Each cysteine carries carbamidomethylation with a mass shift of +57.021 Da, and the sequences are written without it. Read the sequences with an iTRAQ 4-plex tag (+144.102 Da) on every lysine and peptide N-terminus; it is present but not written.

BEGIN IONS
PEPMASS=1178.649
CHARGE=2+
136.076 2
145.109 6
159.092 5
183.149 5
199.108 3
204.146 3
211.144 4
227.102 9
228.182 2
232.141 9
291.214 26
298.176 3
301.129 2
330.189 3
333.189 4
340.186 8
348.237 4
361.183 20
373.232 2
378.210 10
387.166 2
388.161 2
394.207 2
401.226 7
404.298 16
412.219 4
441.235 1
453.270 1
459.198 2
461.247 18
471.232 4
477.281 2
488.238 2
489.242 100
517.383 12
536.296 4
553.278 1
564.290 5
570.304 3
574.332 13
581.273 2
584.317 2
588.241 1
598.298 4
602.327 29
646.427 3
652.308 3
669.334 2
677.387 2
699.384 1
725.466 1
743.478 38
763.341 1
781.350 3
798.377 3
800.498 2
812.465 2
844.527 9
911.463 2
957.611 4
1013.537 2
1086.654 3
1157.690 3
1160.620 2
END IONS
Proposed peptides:
1) SEQIPLSNWAELTPELLK, probability 0.99
Modifications: only the fixed ones; Formula: C102[13C]6H174N24[15N]2O32; Calculated monoisotopic mass: 2355.2929 Da; Matched intensity: 84%; Bond coverage: 16 of 17; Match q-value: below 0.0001; Measured neutral mass: 2355.283 Da
Annotated peaks:
291.214  y1
404.298  y2
517.383  y3
646.427  y4
743.478  y5
844.527  y6
957.611  y7
1086.654  y8
1157.690  y9
232.141  b1
361.183  b2
489.242  b3
602.327  b4
699.384  b5
812.465  b6
1013.537  b8
725.466  y5-H2O
471.232  b3-H2O
584.317  b4-H2O
204.146  a1
333.189  a2
461.247  a3
574.332  a4
183.149  int. IP-CO
199.108  int. TP
211.144  int. IP
227.102  int. PE
298.176  int. PLS
301.129  int. NW
340.186  int. PEL
387.166  int. WAE
388.161  int. SNW
412.219  int. PLSN
441.235  int. ELTP
453.270  int. PELL
459.198  int. SNWA
598.298  int. PLSNW
669.334  int. PLSNWA
159.092  Imm-W
145.109  whole tag

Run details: Origin (species): Mus musculus. Sample details: material: sperm; itraq mix: Cmtm4 knockout and wild type. The enzyme used for digestion was trypsin. For these measurements the instrument was Q Exactive.